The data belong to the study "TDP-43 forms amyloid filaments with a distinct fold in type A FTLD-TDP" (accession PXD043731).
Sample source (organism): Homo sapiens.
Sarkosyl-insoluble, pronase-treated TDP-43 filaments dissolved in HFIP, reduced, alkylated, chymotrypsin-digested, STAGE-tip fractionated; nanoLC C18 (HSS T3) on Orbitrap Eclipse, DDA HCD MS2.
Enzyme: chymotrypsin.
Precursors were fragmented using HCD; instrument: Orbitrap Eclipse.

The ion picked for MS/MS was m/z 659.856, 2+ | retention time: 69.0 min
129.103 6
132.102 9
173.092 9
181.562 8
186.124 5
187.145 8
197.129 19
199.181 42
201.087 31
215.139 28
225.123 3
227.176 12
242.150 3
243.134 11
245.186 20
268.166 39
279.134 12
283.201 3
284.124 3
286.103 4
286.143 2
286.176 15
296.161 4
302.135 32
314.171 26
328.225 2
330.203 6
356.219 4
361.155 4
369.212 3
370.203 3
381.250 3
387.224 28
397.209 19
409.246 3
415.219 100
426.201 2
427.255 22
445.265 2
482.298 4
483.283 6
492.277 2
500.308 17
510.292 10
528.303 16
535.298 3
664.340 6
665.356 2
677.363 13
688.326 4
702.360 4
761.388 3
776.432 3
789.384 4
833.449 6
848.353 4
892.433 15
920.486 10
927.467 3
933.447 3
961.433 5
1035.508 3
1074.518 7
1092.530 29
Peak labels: 132.102: y1; 245.186: y2; 677.363: y6; 776.432: y7; 833.449: y8; 920.486: y9; 1035.508: y10; 1092.530: y11; 227.176: b2; 1074.518: b11; 199.181: a2; 361.155: SC[+57.0215]L internal
Call: LIGDSGVGKSC[+57.0215]LL
Confidence in the match: strong, 95%
Modifications: carbamidomethylation on C11 | Matched intensity: 21% | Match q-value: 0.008 | Order taken from the database: G8-C11